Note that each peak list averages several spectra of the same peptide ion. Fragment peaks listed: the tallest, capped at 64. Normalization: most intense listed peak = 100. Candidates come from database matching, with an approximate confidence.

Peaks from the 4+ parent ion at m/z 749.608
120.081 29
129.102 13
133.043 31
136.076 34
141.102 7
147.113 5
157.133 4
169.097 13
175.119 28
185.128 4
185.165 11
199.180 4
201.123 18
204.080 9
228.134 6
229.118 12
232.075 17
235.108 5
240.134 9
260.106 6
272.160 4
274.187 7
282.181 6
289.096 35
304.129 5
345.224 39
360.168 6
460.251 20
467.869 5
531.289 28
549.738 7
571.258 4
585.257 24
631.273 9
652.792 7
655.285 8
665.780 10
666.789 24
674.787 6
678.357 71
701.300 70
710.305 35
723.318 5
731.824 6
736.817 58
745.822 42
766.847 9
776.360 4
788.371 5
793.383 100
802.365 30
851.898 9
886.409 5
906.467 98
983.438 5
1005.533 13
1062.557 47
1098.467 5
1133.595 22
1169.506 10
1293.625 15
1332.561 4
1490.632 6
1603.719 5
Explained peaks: 793.383 is y7 | 906.467 is y8 | 678.357 is y6 | 701.300 is b14-H2O^2 | 736.817 is b15-H2O^2 | 1062.557 is y10 | 745.822 is b15^2 | 345.224 is y3 | 710.305 is b14^2 | 289.096 is int(C(+57.02)AG) | 136.076 is immonium Y | 133.043 is immonium C(cam) | 802.365 is b16^2 | 120.081 is immonium F | 175.119 is y1 | 531.289 is y5 | 666.789 is b13^2 | 585.257 is b12^2 | 1133.595 is y11 | 460.251 is y4 | 201.123 is int(SL) | 232.075 is int(C(+57.02)A) | 1293.625 is y12 | 1005.533 is y9 | 169.097 is b2 | 229.118 is int(ID) | 1169.506 is b12 | 851.898 is b17^2 | 240.134 is b3 | 204.080 is int(C(+57.02)A-CO) | 141.102 is a2 | 274.187 is y2 | 228.134 is int(AGV) | 1490.632 is b15 | 260.106 is int(VC(+57.02)) | 983.438 is b10 | 1603.719 is b16 | 157.133 is int(AL-CO) | 1332.561 is b13 | 776.360 is y7-NH3 | 272.160 is int(SAL) | 185.128 is int(AL)
ID: APAMM(+15.99)AGHSLGEYSALVC(+57.02)AGVIDFADAVR
Estimated probability: 55%
Other contenders: APAM(+15.99)MAGHSLGEYSALVC(+57.02)AGVIDFADAVR (confidence 45%)
These differ only in where the modification sits.
Protein match: Malonyl CoA-acyl carrier protein transacylase (fabD, P0AAI9)
Residues: 84-112

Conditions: Sample species: Escherichia coli. Tandem mass spectra were obtained by HCD.